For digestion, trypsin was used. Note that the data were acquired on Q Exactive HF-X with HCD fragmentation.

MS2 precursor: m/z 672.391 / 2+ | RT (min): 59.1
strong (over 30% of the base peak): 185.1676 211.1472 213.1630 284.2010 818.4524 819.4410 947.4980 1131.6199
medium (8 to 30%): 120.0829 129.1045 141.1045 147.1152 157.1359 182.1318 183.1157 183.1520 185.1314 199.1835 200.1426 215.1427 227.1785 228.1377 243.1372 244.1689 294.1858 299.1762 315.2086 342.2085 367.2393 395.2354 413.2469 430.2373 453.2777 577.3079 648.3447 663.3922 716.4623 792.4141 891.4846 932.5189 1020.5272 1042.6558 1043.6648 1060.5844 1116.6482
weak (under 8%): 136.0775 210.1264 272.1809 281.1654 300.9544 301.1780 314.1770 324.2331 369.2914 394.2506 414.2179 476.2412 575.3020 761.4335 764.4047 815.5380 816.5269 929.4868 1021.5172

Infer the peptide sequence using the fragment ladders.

Precursor record: m/z 672.391 | charge 2+ | neutral mass 1342.767 Da.

From a start of water plus a proton (19.018), the y ions read from the C-terminal end:
y1 147.1152: +128.0974 = K
y2 244.1689: +97.0537 = P
y3 315.2086: +71.0397 = A
y4 430.2373: +115.0287 = D
y5 577.3079: +147.0706 = F
y6 648.3447: +71.0368 = A
y7 761.4335: +113.0888 = L/I
y8 818.4524: +57.0189 = G
y9 947.4980: +129.0456 = E
y10 1060.5844: +113.0864 = L/I
y11 1131.6199: +71.0355 = A
Intact peptide (MH+) less the final y ion: 212.15 = a gap (could be L/I + V, in either order)

b series | from N-terminus | start H+ (1.007):
b2 213.1630: +212.1557 = a gap (could be L/I + V, in either order)
b3 284.2010: +71.0380 = A

Reading, N- to C-terminus: <212.1557>ALEGLAFDAPK (unresolved stretches are given as masses). I and L are not distinguished.

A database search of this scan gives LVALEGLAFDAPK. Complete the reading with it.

Gap 212.1557 -> LV (212.152)
Total: 1342.750 Da calculated, 1342.767 Da from the precursor.

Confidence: secure
Assignments:
120.0829 immonium F
129.1045 y1-H2O
147.1152 y1
157.1359 int. AL-CO
185.1314 int. AL
185.1676 a2
213.1630 b2
215.1427 int. LE-CO
243.1372 int. LE
244.1689 y2
284.2010 b3
314.1770 int. ALE
315.2086 y3
413.2469 int. VALE
430.2373 y4
577.3079 y5
648.3447 y6
663.3922 p-H2O(2+)
761.4335 y7
818.4524 y8
929.4868 y9-H2O
947.4980 y9
1060.5844 y10
1131.6199 y11